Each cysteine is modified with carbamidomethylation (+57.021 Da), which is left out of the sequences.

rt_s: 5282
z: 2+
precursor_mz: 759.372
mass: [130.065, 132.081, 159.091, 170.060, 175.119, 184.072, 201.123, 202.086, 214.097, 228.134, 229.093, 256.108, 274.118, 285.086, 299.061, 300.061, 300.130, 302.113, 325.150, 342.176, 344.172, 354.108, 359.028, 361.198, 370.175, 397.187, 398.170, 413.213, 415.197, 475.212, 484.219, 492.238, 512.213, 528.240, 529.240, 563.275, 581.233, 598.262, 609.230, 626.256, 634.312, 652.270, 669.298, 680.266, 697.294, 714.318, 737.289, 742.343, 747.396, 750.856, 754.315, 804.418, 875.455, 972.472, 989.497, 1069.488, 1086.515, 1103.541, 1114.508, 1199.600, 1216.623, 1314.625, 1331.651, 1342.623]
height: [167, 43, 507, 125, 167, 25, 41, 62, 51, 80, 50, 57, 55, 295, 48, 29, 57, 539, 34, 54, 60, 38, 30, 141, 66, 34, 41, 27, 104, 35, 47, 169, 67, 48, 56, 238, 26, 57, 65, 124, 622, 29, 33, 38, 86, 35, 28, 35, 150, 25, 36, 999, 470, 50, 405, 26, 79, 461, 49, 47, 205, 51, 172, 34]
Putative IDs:
1) WDLNNAGIAAMWR (confidence 99%)
Elemental formula: C68H100N20O18S | Calculated mass: 1516.7245 Da | Bonds covered: 12 of 12 | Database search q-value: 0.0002 | Residues the ladder does not order: none
Annotated peaks: immonium W = 159.091; y1 = 175.119; int LN = 228.134; int NN = 229.093; a2 = 274.118; int NNA = 300.130; b2 = 302.113; int LNN = 342.176; y2-NH3 = 344.172; y2 = 361.198; b3-H2O = 397.187; int LNNA = 413.213; b3 = 415.197; y3-NH3 = 475.212; y3 = 492.238; b4-NH3 = 512.213; b4 = 529.240; y4 = 563.275; b5-NH3 = 626.256; y5 = 634.312; b6-NH3 = 697.294; b6 = 714.318; y6 = 747.396; precursor-NH3(2+) = 750.856; b7-NH3 = 754.315; y7 = 804.418; y8 = 875.455; y9-NH3 = 972.472; y9 = 989.497; y10-NH3 = 1086.515; y10 = 1103.541; y11-NH3 = 1199.600; y11 = 1216.623; y12-NH3 = 1314.625; y12 = 1331.651

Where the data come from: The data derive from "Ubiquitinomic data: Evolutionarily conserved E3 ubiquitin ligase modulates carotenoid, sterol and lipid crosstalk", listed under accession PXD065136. Species: Phaffia rhodozyma. Sample conditions: strain: CBS 6938; material: cells; time: 12 h culture; extract: K-ε-GG ubiquitin remnant peptide enrichment. Proteins were cut into peptides with trypsin. For these measurements the instrument was Q Exactive HF-X and fragmentation was done by HCD.